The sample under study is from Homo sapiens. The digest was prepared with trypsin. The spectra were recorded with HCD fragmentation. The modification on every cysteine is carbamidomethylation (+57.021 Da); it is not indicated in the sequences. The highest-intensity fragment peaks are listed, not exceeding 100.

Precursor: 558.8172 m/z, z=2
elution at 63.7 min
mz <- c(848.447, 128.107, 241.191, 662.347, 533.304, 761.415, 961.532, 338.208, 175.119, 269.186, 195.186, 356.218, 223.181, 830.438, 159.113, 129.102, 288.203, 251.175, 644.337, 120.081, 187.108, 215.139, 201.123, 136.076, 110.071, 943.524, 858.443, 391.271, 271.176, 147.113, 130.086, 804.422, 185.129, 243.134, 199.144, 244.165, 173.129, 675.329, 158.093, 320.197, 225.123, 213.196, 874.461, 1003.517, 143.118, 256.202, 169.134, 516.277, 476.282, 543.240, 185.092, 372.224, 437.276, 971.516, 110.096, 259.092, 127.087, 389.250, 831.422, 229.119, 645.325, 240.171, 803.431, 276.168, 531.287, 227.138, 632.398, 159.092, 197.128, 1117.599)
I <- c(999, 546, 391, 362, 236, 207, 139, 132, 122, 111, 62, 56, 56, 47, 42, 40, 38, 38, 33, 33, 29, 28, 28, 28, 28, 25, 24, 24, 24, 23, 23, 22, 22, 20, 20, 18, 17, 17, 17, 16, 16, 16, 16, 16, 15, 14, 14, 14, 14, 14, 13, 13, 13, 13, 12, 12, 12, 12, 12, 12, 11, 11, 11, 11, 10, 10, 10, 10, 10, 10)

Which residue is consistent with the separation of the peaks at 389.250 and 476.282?
The residue mass of serine (S) is 87.032, which matches the gap of 87.032.

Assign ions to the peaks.
175.12 y1 +R; 288.20 y2 +L; 389.25 y3 +T; 476.28 y4 +S; 533.30 y5 +G; 662.35 y6 +E; 761.42 y7 +V; 848.45 y8 +S; 961.53 y9 +L; 269.19 b2 +[Acetyl]-LL; 356.22 b3 +S; 158.09 y1-NH3; 271.18 y2-NH3; 372.22 y3-NH3; 516.28 y5-NH3; 644.34 y6-H2O; 645.33 y6-NH3; 830.44 y8-H2O; 831.42 y8-NH3; 943.52 y9-H2O; 251.18 b2-H2O; 338.21 b3-H2O; 437.28 b4-H2O; 128.11 a1; 241.19 a2; 159.11 SV-CO internal; 173.13 LS-CO internal; 187.11 SV internal; 197.13 TL-H2O internal; 201.12 LS internal; 215.14 TL internal; 229.12 VE internal

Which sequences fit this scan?
[Acetyl]-LLSVEGSTLR (99%)

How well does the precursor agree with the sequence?
The calculated m/z is 558.8166, so the error is +1.1 ppm.

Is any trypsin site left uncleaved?
No missed cleavages.

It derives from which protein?
Unconventional myosin-Ic (MYO1C, O00159), residues 341 to 350.